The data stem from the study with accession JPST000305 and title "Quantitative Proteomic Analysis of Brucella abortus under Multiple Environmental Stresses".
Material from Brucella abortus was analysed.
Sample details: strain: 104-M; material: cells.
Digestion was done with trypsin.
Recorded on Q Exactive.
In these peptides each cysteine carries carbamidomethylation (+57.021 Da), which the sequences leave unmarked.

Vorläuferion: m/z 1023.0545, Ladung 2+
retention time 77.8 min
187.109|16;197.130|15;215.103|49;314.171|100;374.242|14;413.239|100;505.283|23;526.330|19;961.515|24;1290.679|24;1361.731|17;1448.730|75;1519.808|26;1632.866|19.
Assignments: a2+ 187.109 | b2+ 215.103 | b3+ 314.171 | y3+ 374.242 | b4+ 413.239 | y4+ 505.283 | b5+ 526.330 | y9+ 961.515 | y12+ 1290.679 | y13+ 1361.731 | y14+ 1448.730 | y15+ 1519.808 | y16+ 1632.866
Best match: DVVVIASADTLSQAVAMLNK
Match probability: 99%
Other candidates: none
Mods: none
Formula: C88H153N23O30S
Mass error: +3.4 ppm
Backbone bonds with an ion: 10 of 19
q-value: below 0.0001
Protein match: CBS domain protein (BruAb1_1258, Q57CN8)
Location: 13-32
Taxon: Brucella abortus